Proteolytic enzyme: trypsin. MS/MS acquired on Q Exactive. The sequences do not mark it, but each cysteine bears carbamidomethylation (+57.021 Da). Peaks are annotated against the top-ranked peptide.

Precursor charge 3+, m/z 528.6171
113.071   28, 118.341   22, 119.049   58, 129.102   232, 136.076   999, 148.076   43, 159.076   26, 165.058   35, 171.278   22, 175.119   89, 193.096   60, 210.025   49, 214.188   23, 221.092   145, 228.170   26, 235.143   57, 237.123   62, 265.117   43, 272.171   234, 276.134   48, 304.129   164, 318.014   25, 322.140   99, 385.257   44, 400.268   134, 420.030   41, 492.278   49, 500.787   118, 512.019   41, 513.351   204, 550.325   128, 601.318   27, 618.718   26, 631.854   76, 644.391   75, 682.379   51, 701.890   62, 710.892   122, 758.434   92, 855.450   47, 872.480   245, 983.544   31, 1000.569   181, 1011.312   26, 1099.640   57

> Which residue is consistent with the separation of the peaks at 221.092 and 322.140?
Gap: 101.048 | Match: threonine (T) | Residue mass: 101.048

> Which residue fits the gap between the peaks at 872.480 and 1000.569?
Difference 128.089, in line with lysine (K) (residue mass 128.095).

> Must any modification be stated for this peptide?
Modifications to report: none.

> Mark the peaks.
175.119 -> y1+ | 272.171 -> y2+ | 400.268 -> y3+ | 513.351 -> y4+ | 644.391 -> y5+ | 758.434 -> y6+ | 872.480 -> y7+ | 1000.569 -> y8+ | 500.787 -> y8++ | 1099.640 -> y9+ | 550.325 -> y9++ | 631.854 -> y10++ | 682.379 -> y11++ | 710.892 -> y12++ | 221.092 -> b2+ | 322.140 -> b3+ | 855.450 -> y7-NH3+ | 983.544 -> y8-NH3+ | 492.278 -> y8-NH3++ | 701.890 -> y12-H2O++ | 304.129 -> b3-H2O+ | 193.096 -> a2+ | 159.076 -> int(GT) | 228.170 -> int(VK) | 237.123 -> int(TY-CO) | 265.117 -> int(TY) | 136.076 -> Y immonium

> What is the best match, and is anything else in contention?
YGTYVKNNMLKPR
Conf.: 99%
Lower-ranked matches: none close

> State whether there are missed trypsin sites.
After K6; 1 in total.

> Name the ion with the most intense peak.
What appears at m/z 136.076 is Y immonium, namely the immonium ion of tyrosine.